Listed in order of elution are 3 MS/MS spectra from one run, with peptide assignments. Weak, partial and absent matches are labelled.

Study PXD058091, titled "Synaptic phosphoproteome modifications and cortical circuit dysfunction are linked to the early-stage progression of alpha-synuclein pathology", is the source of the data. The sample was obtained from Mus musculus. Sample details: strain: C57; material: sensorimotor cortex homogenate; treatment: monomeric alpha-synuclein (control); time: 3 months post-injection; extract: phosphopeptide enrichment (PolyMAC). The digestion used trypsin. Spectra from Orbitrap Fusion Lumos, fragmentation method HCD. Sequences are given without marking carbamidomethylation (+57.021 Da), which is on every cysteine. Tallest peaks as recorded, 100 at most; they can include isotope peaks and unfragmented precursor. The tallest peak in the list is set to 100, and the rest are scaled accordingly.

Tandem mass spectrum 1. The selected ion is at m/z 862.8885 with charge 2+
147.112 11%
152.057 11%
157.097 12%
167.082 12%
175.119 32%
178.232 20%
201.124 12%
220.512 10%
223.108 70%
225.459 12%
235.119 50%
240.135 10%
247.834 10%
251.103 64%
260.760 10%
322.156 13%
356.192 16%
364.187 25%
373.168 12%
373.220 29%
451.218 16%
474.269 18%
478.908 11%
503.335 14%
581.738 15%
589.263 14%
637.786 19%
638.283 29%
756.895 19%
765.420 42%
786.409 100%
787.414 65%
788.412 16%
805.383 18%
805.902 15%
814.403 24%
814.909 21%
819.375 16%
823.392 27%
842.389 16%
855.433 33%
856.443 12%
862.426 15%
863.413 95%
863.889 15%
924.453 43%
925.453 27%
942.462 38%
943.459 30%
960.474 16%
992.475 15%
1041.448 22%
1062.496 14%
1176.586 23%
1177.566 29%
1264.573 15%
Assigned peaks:
y1	175.119
int. IS	201.124
a2	223.108
int. PH	235.119
b2	251.103
y3-NH3	356.192
b3	364.187
y3	373.220
b4	451.218
y4	474.269
y10++	589.263
y11++	637.786
y11++ isotope	638.283
y7	786.409
y7 isotope	787.414
y7 2nd isotope	788.412
y14++	819.375
y8-H3PO4	855.433
y8-H3PO4 isotope	856.443
y9-H3PO4	942.462
y9-H3PO4 isotope	943.459
y11-H3PO4	1176.586
Top candidate: SYISPHSS[+79.9663]PSQTPTR
Confidence in the match: very strong
Theoretical neutral mass: 1723.7567 Da | Precursor mass error: +3.3 ppm | Protein's organism: Mus musculus | Measured neutral mass: 1723.762 Da | Stretches of unproven order: H6-S8, P9-Q11, P13-T14

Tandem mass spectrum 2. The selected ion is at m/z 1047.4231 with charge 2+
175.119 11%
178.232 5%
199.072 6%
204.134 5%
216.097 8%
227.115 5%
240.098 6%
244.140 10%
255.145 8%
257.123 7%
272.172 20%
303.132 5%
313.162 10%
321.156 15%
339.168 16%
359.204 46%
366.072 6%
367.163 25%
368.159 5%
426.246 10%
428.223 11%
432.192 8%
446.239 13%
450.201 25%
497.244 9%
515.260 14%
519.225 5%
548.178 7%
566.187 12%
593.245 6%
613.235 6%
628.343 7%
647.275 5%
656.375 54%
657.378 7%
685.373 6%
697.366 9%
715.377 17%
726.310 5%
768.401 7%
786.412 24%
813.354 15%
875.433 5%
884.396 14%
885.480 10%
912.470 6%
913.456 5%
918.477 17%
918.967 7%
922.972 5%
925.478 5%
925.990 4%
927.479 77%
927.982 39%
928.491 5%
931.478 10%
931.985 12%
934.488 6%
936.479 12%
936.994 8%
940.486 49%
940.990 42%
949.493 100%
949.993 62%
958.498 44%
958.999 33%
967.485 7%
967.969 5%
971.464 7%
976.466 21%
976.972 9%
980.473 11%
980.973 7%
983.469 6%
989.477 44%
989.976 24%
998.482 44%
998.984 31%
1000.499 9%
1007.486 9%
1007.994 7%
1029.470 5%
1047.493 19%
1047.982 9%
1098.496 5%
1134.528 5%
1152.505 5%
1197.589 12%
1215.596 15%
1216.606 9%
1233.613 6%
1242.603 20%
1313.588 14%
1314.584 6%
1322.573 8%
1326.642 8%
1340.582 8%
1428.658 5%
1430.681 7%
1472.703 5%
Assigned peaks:
y1	175.119
b2	199.072
y2-H2O	244.140
int. SQS	303.132
y3	359.204
b3	366.072
b4-H3PO4	367.163
y4-H2O	428.223
y4	446.239
y5-H3PO4	515.260
b5-H2O	548.178
b5	566.187
y5	613.235
y6-H3PO4	628.343
y7-H3PO4	715.377
y6	726.310
y8-H3PO4	786.412
y7	813.354
y8	884.396
y9-H3PO4	885.480
y9	983.469
y10-H3PO4	1000.499
y10	1098.496
y12-H3PO4	1215.596
y12-H3PO4 isotope	1216.606
y12	1313.588
y12 isotope	1314.584
y14-H3PO4	1430.681
Top candidate: [-17.0265]-QSS[+79.9663]VTSQSQDVASLS[+79.9663]SPSR
Confidence in the match: weak
Alternatives: [-17.0265]-QSS[+79.9663]VTSQSQDVASLSS[+79.9663]PSR - very weak
Too few site-determining ions to place the modification firmly.
Protein's organism: Mus musculus | Measured neutral mass: 2092.832 Da

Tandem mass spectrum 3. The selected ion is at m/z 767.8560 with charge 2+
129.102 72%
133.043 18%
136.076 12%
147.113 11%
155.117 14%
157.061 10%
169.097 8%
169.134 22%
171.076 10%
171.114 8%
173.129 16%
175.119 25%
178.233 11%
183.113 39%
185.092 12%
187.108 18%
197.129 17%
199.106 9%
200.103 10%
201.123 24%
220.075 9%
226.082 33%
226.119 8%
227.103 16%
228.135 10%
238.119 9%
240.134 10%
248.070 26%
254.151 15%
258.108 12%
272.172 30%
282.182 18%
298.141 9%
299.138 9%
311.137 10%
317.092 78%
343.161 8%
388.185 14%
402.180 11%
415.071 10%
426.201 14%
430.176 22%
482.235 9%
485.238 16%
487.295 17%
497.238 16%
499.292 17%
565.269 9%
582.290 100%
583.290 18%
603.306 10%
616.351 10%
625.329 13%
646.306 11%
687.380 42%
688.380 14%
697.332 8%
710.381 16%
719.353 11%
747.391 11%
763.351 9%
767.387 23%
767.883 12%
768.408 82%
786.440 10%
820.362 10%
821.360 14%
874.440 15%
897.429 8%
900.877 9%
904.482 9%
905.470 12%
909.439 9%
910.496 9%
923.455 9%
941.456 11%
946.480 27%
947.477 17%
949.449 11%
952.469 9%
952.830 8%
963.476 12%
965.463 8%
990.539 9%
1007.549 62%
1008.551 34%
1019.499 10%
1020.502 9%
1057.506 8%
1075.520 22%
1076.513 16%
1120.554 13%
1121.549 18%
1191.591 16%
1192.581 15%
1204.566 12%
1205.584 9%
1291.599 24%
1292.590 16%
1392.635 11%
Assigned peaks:
immonium C(cam)	133.043
a2	220.075
b2	248.070
b3-H3PO4	317.092
y4	388.185
b3	415.071
b4-H3PO4	430.176
y5	485.238
y6-NH3	565.269
y6	582.290
y6 isotope	583.290
y7	710.381
y9	910.496
y10-NH3	990.539
y10	1007.549
y10 isotope	1008.551
Top candidate: SCS[+79.9663]IPSIKPPPGTN
Confidence in the match: strong
Theoretical neutral mass: 1533.6898 Da | Precursor mass error: +4.9 ppm | Protein's organism: Mus musculus | Measured neutral mass: 1533.697 Da | Stretches of unproven order: S1-C2, S6-I7, P11-N14